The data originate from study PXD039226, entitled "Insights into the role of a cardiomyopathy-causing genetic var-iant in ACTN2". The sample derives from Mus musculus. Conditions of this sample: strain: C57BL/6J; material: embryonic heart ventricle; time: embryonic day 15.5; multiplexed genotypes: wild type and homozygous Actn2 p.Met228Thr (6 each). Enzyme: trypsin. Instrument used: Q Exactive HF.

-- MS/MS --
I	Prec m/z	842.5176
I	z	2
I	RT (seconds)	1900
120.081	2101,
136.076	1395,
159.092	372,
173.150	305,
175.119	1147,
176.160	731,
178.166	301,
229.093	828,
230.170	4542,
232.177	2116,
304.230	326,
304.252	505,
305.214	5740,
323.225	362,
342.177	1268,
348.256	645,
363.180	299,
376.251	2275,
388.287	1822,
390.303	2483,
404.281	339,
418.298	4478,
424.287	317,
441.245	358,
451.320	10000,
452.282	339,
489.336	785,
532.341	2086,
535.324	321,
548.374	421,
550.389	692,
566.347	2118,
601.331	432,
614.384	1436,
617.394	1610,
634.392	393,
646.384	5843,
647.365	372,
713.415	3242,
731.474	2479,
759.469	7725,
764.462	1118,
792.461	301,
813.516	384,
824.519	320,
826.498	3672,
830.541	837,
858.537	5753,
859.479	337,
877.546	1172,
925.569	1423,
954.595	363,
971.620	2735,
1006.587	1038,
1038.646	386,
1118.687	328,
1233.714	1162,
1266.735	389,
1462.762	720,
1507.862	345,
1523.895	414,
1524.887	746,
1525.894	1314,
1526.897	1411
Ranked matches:
1. (+304.21)-LNNLVLFDK(+304.21) (99%)
PTMs: a TMTpro tag on the N-terminus and a TMTpro tag on K9; Monoisotopic mass: 1683.0216 Da; Matched intensity: 66%; Bonds covered: 8 of 8; Protein's organism: Mus musculus
Identified fragments: 120.081 imm F; 229.093 int. NN; 305.214 whole tag; 342.177 int. NNL; 390.303 a1; 418.298 b1; 441.245 int. NNLV; 451.320 y1; 532.341 b2; 566.347 y2; 646.384 b3; 713.415 y3; 731.474 a4; 759.469 b4; 826.498 y4; 830.541 a5; 858.537 b5; 925.569 y5; 954.595 b6-NH3; 971.620 b6; 1038.646 y6; 1118.687 b7; 1233.714 b8; 1266.735 y8